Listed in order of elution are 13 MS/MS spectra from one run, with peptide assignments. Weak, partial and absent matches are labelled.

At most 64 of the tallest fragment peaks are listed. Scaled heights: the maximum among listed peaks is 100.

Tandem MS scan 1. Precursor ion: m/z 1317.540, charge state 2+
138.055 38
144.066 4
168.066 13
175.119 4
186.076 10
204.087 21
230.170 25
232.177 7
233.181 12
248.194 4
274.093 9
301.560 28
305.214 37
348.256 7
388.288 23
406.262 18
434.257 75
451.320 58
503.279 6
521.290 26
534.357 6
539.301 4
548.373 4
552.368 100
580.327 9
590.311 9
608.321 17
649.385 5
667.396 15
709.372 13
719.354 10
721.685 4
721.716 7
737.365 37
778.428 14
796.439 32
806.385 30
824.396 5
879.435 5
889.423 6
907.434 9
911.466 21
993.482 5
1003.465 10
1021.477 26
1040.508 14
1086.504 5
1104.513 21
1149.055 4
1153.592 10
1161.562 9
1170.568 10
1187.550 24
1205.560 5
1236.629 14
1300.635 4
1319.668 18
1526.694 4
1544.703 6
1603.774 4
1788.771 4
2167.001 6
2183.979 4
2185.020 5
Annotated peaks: 305.21 is cleaved tag | 406.26 is a1 | 434.26 is b1 | 451.32 is y1 | 503.28 is b2-H2O | 521.29 is b2 | 534.36 is y2-H2O | 552.37 is y2 | 580.33 is a3 | 590.31 is b3-H2O | 608.32 is b3 | 649.39 is y3-H2O | 667.40 is y3 | 709.37 is a4 | 719.35 is b4-H2O | 737.37 is b4 | 778.43 is y4-H2O | 796.44 is y4 | 806.39 is b5-H2O | 824.40 is b5 | 907.43 is b6-H3PO4 | 911.47 is y5 | 1021.48 is b7-H3PO4 | 1040.51 is y6 | 1153.59 is y7 | 1236.63 is y8-H3PO4
Call: (+304.21)-ESSEST(+79.97)NT(+79.97)T(+79.97)IEDEDTK(+304.21)
Probability: 0.95
PTMs: a TMTpro tag on the N-terminus, phosphorylation on T6, phosphorylation on T8, phosphorylation on T9 and a TMTpro tag on K16 | Species: Mus musculus | Measured neutral mass: 2633.065 Da | Residues the ladder does not order: T6-T9

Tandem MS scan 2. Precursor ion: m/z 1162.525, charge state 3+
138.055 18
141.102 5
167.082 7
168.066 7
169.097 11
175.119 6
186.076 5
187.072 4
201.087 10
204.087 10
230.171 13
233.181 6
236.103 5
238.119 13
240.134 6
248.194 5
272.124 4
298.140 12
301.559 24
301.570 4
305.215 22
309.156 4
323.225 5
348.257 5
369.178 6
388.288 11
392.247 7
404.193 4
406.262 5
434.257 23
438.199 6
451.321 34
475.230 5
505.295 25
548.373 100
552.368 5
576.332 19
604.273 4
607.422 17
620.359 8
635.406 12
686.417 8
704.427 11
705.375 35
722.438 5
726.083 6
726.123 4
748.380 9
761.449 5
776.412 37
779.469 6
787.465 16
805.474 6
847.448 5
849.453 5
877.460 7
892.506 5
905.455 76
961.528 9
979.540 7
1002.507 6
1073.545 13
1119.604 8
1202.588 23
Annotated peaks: 141.10 is internal-PA-CO | 169.10 is internal-PA | 187.07 is internal-EG | 201.09 is internal-AE | 240.13 is internal-PAA | 272.12 is internal-AAE | 298.14 is internal-AEP | 305.22 is cleaved tag | 369.18 is internal-AEPA | 406.26 is a1 | 434.26 is b1 | 451.32 is y1 | 505.30 is b2 | 548.37 is y2 | 576.33 is b3 | 635.41 is y3 | 704.43 is y4-H2O | 705.38 is b4 | 722.44 is y4 | 776.41 is b5 | 805.47 is y5-H3PO4 | 877.46 is a6 | 892.51 is y6-H3PO4 | 905.46 is b6 | 979.54 is y7-H3PO4 | 1002.51 is b7 | 1073.55 is b8 | 1202.59 is b9
Call: (+304.21)-EAAEAEPAEPSS(+79.97)PAAEAEGASASST(+79.97)SSPK(+304.21) as its M+1 isotope
Probability: 0.30
Other candidates: (+304.21)-EAAEAEPAEPSSPAAEAEGAS(+79.97)ASST(+79.97)SSPK(+304.21) as its M+1 isotope - 0.15; (+304.21)-EAAEAEPAEPSS(+79.97)PAAEAEGASASSTS(+79.97)SPK(+304.21) as its M+1 isotope - 0.10; (+304.21)-EAAEAEPAEPSS(+79.97)PAAEAEGASASS(+79.97)TSSPK(+304.21) as its M+1 isotope - 0.10
The fragments leave the site open.
Measured neutral mass: 3484.553 Da (M+1 peak)

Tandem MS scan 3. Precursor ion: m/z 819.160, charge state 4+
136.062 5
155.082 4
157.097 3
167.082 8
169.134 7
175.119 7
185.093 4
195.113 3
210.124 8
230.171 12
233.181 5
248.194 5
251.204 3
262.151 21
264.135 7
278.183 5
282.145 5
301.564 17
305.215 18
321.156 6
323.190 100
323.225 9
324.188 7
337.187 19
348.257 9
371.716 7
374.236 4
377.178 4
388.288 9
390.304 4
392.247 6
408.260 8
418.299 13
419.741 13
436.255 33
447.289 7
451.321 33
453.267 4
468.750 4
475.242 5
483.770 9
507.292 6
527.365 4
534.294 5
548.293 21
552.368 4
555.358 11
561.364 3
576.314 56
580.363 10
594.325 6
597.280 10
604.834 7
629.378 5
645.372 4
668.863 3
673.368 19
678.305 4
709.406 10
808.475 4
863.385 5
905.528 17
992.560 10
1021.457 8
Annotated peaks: 264.14 is internal-PPS-H2O | 282.15 is internal-PPS | 305.22 is cleaved tag | 408.26 is a1 | 436.26 is b1 | 451.32 is y1 | 453.27 is y5 2+ | 507.29 is b2 | 576.31 is b3-H3PO4 | 580.36 is y2 | 597.28 is internal-PFHQS | 673.37 is b4-H3PO4 | 709.41 is y3 | 808.48 is y4 | 905.53 is y5 | 992.56 is y6
Call: (+304.21)-MAS(+79.97)PPPSGPPSAAHTPFHQSPVEEK(+304.21) as its M+2 isotope
Probability: 0.65
Other candidates: (+304.21)-MASPPPSGPPSAAHT(+79.97)PFHQSPVEEK(+304.21) as its M+2 isotope - 0.15
The fragments leave the site open.
Measured neutral mass: 3272.611 Da (M+2 peak)

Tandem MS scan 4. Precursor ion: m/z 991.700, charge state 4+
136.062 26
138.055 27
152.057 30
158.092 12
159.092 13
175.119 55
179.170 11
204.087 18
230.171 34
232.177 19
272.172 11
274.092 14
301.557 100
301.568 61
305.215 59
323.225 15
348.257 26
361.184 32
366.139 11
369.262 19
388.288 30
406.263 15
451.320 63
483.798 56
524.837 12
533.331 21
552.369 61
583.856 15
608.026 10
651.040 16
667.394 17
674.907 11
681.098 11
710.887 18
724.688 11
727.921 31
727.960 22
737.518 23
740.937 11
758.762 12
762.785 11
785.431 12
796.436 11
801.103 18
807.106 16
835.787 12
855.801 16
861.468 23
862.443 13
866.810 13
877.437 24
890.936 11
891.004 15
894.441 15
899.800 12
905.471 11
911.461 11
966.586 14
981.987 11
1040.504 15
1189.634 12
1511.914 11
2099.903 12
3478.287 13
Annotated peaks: 305.22 is cleaved tag | 369.26 is b1 2+ | 451.32 is y1 | 483.80 is b3 2+ | 552.37 is y2 | 667.39 is y3 | 737.52 is b1 | 796.44 is y4 | 894.44 is y5-NH3 | 911.46 is y5 | 966.59 is b3 | 1040.50 is y6
Call: (+304.21)-K(+304.21)NDGVK(+304.21)ES(+79.97)S(+79.97)ES(+79.97)TNT(+79.97)TIEDEDTK(+304.21)
Probability: 0.10
Other candidates: (+304.21)-K(+304.21)NDGVK(+304.21)ES(+79.97)S(+79.97)ES(+79.97)TNTT(+79.97)IEDEDTK(+304.21) - 0.10; (+304.21)-K(+304.21)NDGVK(+304.21)ES(+79.97)S(+79.97)ES(+79.97)T(+79.97)NTTIEDEDTK(+304.21) - 0.10; (+304.21)-K(+304.21)NDGVK(+304.21)ES(+79.97)SES(+79.97)TNT(+79.97)T(+79.97)IEDEDTK(+304.21) - 0.05
The fragments leave the site open.
Measured neutral mass: 3962.771 Da

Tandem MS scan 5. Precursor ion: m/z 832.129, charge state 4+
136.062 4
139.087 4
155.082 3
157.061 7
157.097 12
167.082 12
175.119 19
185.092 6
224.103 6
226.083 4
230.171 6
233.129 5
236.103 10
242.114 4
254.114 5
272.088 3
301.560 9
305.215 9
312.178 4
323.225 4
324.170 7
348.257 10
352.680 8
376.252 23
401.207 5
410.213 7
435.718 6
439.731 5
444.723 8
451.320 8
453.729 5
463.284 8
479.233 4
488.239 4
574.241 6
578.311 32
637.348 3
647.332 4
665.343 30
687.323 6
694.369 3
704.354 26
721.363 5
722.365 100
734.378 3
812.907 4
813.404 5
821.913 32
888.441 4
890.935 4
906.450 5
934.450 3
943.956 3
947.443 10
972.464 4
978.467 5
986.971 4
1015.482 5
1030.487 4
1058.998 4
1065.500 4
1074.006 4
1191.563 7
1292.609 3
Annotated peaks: 155.08 is internal-GP | 157.10 is internal-PS-CO | 167.08 is internal-PS-H2O | 175.12 is y1 | 185.09 is internal-PS | 224.10 is internal-SGP-H2O | 242.11 is internal-SGP | 305.22 is cleaved tag | 312.18 is y2 | 348.26 is a1 | 376.25 is b1 | 463.28 is b2 | 574.24 is y4 | 578.31 is b3 | 637.35 is a4 | 647.33 is b4-H2O | 665.34 is b4 | 687.32 is y5 | 694.37 is a5 | 704.35 is b5-H2O | 722.37 is b5 | 812.91 is y13-H2O 2+ | 813.40 is y13-NH3 2+ | 821.91 is y13 2+ | 888.44 is b7-H2O | 906.45 is b7 | 947.44 is y7 | 986.97 is y17-H3PO4 2+ | 1030.49 is y18-H3PO4 2+ | 1074.01 is y19-H3PO4 2+ | 1191.56 is y9 | 1292.61 is y10
Call: [+304.2071]-ASDSGPSSSSSSSSS[+79.9663]PPRTPFPYITC[+58.0055]HR as its M+1 isotope
Probability: 0.50
Other candidates: [+304.2071]-ASDSGPSSSSSS[+79.9663]SSSPPRTPFPYITC[+58.0055]HR as its M+1 isotope - 0.15; [+304.2071]-ASDSGPSSSSSSS[+79.9663]SSPPRTPFPYITC[+58.0055]HR as its M+1 isotope - 0.10; [+304.2071]-ASDSGPSSSSSSSS[+79.9663]SPPRTPFPYITC[+58.0055]HR as its M+1 isotope - 0.10
The fragments leave the site open.
Species: Mus musculus | Measured neutral mass: 3324.487 Da (M+1 peak)

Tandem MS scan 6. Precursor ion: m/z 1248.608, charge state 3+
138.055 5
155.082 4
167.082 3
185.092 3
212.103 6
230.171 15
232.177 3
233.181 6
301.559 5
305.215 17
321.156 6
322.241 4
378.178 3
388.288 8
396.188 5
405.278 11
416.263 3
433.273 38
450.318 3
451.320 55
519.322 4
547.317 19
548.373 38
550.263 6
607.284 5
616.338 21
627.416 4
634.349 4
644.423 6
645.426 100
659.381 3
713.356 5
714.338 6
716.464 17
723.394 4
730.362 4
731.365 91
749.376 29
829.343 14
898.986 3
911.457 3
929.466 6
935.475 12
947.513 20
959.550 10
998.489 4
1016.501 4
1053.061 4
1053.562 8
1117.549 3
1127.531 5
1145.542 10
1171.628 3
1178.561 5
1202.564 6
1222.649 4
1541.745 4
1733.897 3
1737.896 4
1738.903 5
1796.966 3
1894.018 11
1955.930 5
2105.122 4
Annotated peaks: 155.08 is internal-GP | 167.08 is internal-PS-H2O | 185.09 is internal-PS | 212.10 is internal-PN | 305.22 is cleaved tag | 396.19 is internal-PSPN | 405.28 is a1 | 433.27 is b1 | 451.32 is y1 | 519.32 is a2 | 547.32 is b2 | 548.37 is y2 | 550.26 is internal-PGPSPN | 616.34 is b3-H3PO4 | 627.42 is y3-H2O | 645.43 is y3 | 716.46 is y4 | 723.39 is internal-PPSWVR | 731.37 is b4-H3PO4 | 829.34 is b4 | 898.99 is y13 2+ | 929.47 is b6-H3PO4 | 947.51 is y14 2+ | 959.55 is y6 | 1016.50 is b7-H3PO4 | 1053.06 is y16 2+ | 1053.56 is y16 2+ iso1 | 1145.54 is b8-H3PO4 | 1171.63 is y8 | 1202.56 is b9-H3PO4 | 1796.97 is y13 | 1894.02 is y14 | 2105.12 is y16
Call: (+304.21)-QNS(+79.97)DPTSEGPGPSPNPPSWVRPDNEAPPK(+304.21) as its M+1 isotope
Probability: 0.40
Other candidates: (+304.21)-QNSDPT(+79.97)SEGPGPSPNPPSWVRPDNEAPPK(+304.21) as its M+1 isotope - 0.30; (+304.21)-QNSDPTS(+79.97)EGPGPSPNPPSWVRPDNEAPPK(+304.21) as its M+1 isotope - 0.20; (+304.21)-QNSDPTSEGPGPS(+79.97)PNPPSWVRPDNEAPPK(+304.21) as its M+1 isotope - 0.05
The fragments leave the site open.
Species: Mus musculus | Measured neutral mass: 3742.802 Da (M+1 peak)

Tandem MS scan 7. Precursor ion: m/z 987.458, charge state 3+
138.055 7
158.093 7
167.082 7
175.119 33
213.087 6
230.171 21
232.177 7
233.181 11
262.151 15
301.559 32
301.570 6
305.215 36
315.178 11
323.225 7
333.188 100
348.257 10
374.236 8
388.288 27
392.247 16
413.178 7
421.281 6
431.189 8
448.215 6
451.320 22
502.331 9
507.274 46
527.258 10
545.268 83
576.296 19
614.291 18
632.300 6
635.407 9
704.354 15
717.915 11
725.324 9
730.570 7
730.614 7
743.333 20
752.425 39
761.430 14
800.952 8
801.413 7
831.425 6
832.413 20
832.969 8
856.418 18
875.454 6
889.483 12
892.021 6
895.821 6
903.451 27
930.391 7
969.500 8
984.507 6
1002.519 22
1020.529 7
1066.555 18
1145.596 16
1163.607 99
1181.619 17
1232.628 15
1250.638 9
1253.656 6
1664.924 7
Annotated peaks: none made
Call: unknown
Measured neutral mass: 2959.352 Da

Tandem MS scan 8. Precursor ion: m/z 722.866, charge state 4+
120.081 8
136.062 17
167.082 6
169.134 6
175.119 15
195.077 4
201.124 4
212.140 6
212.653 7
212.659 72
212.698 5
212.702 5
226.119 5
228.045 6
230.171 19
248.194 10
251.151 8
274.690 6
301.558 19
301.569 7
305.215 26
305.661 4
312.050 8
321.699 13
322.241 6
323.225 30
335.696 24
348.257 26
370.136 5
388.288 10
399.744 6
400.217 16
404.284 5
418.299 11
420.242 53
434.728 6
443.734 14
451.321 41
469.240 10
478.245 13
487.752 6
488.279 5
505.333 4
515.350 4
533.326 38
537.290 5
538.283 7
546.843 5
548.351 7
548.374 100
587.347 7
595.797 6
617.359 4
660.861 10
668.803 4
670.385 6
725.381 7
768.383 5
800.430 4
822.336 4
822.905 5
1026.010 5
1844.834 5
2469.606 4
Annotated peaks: 120.08 is imm. F | 201.12 is internal-SL | 251.15 is internal-LH | 274.69 is y2 2+ | 305.22 is cleaved tag | 335.70 is b3 2+ | 400.22 is b4 2+ | 420.24 is b1 | 434.73 is b5-H2O 2+ | 443.73 is b5 2+ | 451.32 is y1 | 478.25 is b6-H3PO4 2+ | 505.33 is a2 | 533.33 is b2 | 548.37 is y2 | 670.39 is b3
Call: (+304.21)-DLHESS(+79.97)FSLSGSQIDDHVPK(+304.21) as its M+2 isotope
Probability: 0.55
Other candidates: (+304.21)-DLHES(+79.97)SFSLSGSQIDDHVPK(+304.21) as its M+2 isotope - 0.30
The fragments leave the site open.
Species: Mus musculus | Measured neutral mass: 2887.435 Da (M+2 peak)

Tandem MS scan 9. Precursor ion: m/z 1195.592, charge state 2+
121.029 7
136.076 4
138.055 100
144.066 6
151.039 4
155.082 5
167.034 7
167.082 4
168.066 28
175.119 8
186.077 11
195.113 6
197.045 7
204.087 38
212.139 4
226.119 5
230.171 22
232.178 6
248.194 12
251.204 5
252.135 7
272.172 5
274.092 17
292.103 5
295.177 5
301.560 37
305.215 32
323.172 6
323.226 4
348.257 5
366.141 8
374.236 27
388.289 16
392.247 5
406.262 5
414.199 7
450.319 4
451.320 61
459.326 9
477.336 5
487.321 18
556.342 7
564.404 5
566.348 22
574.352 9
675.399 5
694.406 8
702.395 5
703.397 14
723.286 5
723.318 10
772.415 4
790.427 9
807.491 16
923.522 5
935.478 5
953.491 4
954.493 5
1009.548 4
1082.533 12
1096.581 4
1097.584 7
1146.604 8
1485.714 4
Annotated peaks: 136.08 is imm. Y | 305.22 is cleaved tag | 451.32 is y1 | 487.32 is b2-H3PO4 | 566.35 is y2 | 574.35 is b3-H3PO4 | 694.41 is y3 | 703.40 is b4-H3PO4 | 790.43 is b5-H3PO4 | 807.49 is y4 | 953.49 is b6-H3PO4 | 954.49 is b6-H3PO4 iso1 | 1009.55 is y6 | 1082.53 is b7-H3PO4 | 1096.58 is y7 | 1097.58 is y7 iso1
Call: (+304.21)-S(+79.97)LSESYELSSDLQDK(+304.21) as its M+1 isotope
Probability: 0.60
Other candidates: (+304.21)-SLS(+79.97)ESYELSSDLQDK(+304.21) as its M+1 isotope - 0.35
The fragments leave the site open.
Species: Mus musculus | Measured neutral mass: 2389.169 Da (M+1 peak)

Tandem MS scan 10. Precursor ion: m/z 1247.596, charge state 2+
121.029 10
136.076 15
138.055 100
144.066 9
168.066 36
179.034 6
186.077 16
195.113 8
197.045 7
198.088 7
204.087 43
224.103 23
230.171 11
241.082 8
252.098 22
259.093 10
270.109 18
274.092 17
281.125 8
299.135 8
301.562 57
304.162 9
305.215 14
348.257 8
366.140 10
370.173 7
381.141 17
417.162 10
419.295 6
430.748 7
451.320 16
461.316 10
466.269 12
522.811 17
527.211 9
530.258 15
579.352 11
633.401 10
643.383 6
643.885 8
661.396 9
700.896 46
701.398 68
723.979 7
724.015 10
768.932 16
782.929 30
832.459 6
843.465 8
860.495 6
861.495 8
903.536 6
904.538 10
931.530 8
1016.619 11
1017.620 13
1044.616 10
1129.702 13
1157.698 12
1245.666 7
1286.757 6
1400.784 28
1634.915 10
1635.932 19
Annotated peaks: 136.08 is imm. Y | 259.09 is y2-H2O | 305.22 is cleaved tag | 417.16 is y4-H2O | 461.32 is b1 | 633.40 is a3 | 643.38 is b9 2+ | 643.89 is b9 2+ iso1 | 661.40 is b3 | 700.90 is b10 2+ | 701.40 is b10 2+ iso1 | 843.47 is b5-NH3 | 860.50 is b5 | 861.50 is b5 iso1 | 903.54 is a6 | 904.54 is a6 iso1 | 931.53 is b6 | 1016.62 is a7 | 1017.62 is a7 iso1 | 1044.62 is b7 | 1129.70 is a8 | 1157.70 is b8 | 1400.78 is b10
Call: (+304.21)-RAEAQALLQDYVS(+79.97)TQSAEE as its M+1 isotope
Probability: 0.40
Other candidates: (+304.21)-RAEAQALLQDYVSTQS(+79.97)AEE as its M+1 isotope - 0.30; (+304.21)-RAEAQALLQDYVST(+79.97)QSAEE as its M+1 isotope - 0.15
The fragments leave the site open.
Measured neutral mass: 2493.177 Da (M+1 peak)

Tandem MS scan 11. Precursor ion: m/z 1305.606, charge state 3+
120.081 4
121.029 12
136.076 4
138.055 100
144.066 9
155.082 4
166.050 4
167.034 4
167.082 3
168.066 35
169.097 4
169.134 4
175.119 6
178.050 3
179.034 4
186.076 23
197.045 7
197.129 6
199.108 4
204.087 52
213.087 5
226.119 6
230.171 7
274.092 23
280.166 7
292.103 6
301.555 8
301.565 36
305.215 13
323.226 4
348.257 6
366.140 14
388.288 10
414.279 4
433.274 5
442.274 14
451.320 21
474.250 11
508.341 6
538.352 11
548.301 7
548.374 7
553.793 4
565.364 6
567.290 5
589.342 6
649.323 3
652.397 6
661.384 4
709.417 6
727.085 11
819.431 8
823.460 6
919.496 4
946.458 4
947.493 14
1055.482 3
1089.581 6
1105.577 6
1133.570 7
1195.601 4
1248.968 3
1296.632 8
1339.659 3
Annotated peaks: 120.08 is imm. F | 136.08 is imm. Y | 305.22 is cleaved tag | 414.28 is a1 | 442.27 is b1 | 451.32 is y1 | 474.25 is b5 2+ | 508.34 is y2 | 565.36 is y3 | 567.29 is b6 2+ | 589.34 is b2 | 652.40 is y4 | 709.42 is y5 | 819.43 is b4 | 823.46 is y7 | 919.50 is a5 | 947.49 is b5 | 1055.48 is y25-H3PO4 2+ | 1105.58 is a6 | 1133.57 is b6 | 1195.60 is y13 | 1296.63 is b7 | 1339.66 is y15
Call: (+304.21)-HFTEQWYPVTLPTGSGGS(+79.97)GGMGSGGGGGSGGGSGGK(+304.21) as its M+1 isotope
Probability: 0.30
Other candidates: (+304.21)-HFTEQWYPVTLPTGS(+79.97)GGSGGMGSGGGGGSGGGSGGK(+304.21) as its M+1 isotope - 0.25; (+304.21)-HFTEQWYPVTLPT(+79.97)GSGGSGGMGSGGGGGSGGGSGGK(+304.21) as its M+1 isotope - 0.15; (+304.21)-HFTEQWYPVTLPTGSGGSGGMGS(+79.97)GGGGGSGGGSGGK(+304.21) as its M+1 isotope - 0.10
The fragments leave the site open.
Measured neutral mass: 3913.796 Da (M+1 peak)

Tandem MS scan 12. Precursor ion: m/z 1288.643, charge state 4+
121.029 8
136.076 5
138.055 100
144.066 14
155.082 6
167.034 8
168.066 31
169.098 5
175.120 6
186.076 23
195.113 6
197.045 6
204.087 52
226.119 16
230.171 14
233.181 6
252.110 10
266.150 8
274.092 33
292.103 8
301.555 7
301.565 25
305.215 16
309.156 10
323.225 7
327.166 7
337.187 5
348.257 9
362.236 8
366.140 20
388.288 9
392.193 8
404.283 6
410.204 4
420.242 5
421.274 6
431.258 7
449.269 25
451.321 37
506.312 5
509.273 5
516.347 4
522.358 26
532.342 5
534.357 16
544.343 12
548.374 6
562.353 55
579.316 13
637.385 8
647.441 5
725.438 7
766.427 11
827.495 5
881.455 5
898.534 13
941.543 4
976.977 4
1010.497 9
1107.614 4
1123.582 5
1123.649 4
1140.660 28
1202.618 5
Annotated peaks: none made
Call: unassigned
Measured neutral mass: 5150.543 Da

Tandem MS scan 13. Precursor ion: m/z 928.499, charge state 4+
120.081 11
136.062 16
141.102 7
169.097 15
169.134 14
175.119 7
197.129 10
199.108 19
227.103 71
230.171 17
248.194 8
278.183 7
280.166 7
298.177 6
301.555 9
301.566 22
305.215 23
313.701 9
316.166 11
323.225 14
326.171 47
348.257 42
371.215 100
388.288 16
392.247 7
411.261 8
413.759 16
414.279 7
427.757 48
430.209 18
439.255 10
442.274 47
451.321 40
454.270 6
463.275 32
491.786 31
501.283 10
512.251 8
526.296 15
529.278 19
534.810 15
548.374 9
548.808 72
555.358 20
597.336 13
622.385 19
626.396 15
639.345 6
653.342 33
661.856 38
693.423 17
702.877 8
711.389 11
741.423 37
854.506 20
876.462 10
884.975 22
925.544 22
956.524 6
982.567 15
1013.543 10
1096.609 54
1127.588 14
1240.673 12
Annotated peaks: 120.08 is imm. F | 141.10 is internal-PA-CO | 169.10 is internal-PA | 169.13 is internal-PV-CO | 197.13 is internal-PV | 199.11 is internal-PE-CO | 227.10 is internal-PE | 278.18 is b2 2+ | 305.22 is cleaved tag | 313.70 is b3 2+ | 316.17 is internal-PAF | 326.17 is internal-PEV | 371.22 is b4 2+ | 414.28 is a1 | 427.76 is b5 2+ | 430.21 is internal-PAFN | 439.26 is internal-PEVI | 442.27 is b1 | 451.32 is y1 | 454.27 is b6-H2O 2+ | 463.28 is b6 2+ | 491.79 is b7 2+ | 529.28 is internal-PAFNV | 548.81 is b8 2+ | 555.36 is b2 | 597.34 is b9 2+ | 622.39 is y3 | 626.40 is b3 | 653.34 is b10-NH3 2+ | 661.86 is b10 2+ | 693.42 is y4 | 702.88 is b11-NH3 2+ | 711.39 is b11 2+ | 741.42 is b4 | 854.51 is b5 | 884.98 is y15-H3PO4 2+ | 925.54 is b6 | 956.52 is y7-H3PO4 | 982.57 is b7 | 1013.54 is y8-H3PO4 | 1096.61 is b8 | 1127.59 is y9-H3PO4 | 1240.67 is y10-H3PO4
Call: (+304.21)-HIADLAGNPEVILPVPAFNVINGGS(+79.97)HAGNK(+304.21) as its M+1 isotope
Probability: 0.98
PTMs: a TMTpro tag on the N-terminus, phosphorylation on S25 and a TMTpro tag on K30 | Measured neutral mass: 3709.967 Da (M+1 peak) | Residues the ladder does not order: I12-H26, G28-N29

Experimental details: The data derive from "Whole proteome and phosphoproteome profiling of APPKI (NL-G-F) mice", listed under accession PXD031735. Organism of origin: Mus musculus. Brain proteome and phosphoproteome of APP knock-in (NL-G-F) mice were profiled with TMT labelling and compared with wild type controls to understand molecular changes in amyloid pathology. Conditions of this sample: material: brain. The digest was prepared with trypsin. How were the spectra acquired? On Q Exactive HF, using HCD.